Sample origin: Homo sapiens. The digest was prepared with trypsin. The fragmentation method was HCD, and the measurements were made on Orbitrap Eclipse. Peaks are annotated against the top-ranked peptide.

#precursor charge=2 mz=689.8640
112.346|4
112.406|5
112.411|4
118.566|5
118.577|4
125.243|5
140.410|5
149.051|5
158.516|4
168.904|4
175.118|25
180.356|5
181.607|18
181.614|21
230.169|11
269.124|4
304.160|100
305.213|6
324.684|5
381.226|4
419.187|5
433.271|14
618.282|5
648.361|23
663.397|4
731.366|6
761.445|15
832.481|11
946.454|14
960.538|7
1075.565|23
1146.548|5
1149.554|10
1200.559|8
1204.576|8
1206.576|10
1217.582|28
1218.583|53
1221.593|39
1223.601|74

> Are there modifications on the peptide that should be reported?
Yes, the peptide carries a TMTpro tag on the N-terminus.

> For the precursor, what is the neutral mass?
With 1.00728 as the proton mass, (m/z − 1.00728) × 2 = 1377.713 Da.

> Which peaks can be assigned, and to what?
175.118 y1 +R | 304.160 y2 +E | 419.187 y3 +D | 618.282 y5 +AQ | 731.366 y6 +L | 946.454 y8 +SQ | 433.271 b1 +(+304.21)-Q | 648.361 b3 +SQ | 761.445 b4 +L | 832.481 b5 +A | 960.538 b6 +Q | 1075.565 b7 +D | 305.213 intact tag

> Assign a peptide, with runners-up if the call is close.
(+304.21)-QSQLAQDER [99%]

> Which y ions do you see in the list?
y1, y2, y3, y5, y6 and y8.

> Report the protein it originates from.
Ubiquitin conjugation factor E4 B (UBE4B, O95155), residues 1073 to 1081.